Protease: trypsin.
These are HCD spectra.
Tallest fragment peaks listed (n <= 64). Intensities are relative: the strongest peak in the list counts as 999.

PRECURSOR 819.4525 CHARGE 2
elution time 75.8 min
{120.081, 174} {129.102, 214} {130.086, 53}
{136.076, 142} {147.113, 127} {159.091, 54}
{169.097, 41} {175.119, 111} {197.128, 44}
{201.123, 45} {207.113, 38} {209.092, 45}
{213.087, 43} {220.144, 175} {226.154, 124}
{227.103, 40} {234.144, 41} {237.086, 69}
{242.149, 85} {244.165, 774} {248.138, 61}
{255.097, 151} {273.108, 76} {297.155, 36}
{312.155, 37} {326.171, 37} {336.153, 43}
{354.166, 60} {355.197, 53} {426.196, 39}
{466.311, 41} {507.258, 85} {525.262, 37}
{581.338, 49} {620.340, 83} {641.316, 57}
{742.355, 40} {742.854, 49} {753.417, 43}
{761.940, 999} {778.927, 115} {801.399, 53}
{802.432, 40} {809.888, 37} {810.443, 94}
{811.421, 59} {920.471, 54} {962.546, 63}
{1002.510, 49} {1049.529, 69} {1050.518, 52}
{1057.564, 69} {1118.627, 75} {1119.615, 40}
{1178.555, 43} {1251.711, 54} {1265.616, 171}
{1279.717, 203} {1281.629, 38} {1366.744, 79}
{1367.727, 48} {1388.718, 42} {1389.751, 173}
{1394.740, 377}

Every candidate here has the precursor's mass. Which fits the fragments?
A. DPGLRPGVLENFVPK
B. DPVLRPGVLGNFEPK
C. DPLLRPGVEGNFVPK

The answer is B.

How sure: 0.99
Assigned peaks:
mz,ion
120.081,imm. F
129.102,y1-H2O
130.086,y1-NH3
147.113,y1
197.128,internal PV
209.092,internal EP-H2O
213.087,b2
226.154,y2-H2O
227.103,internal EP
244.165,y2
312.155,b3
355.197,y3-H2O
466.311,internal PVLR
581.338,b5
761.940,y14^2
810.443,p-H2O^2
1057.564,y10
1118.627,b11
1366.744,a13
1394.740,b13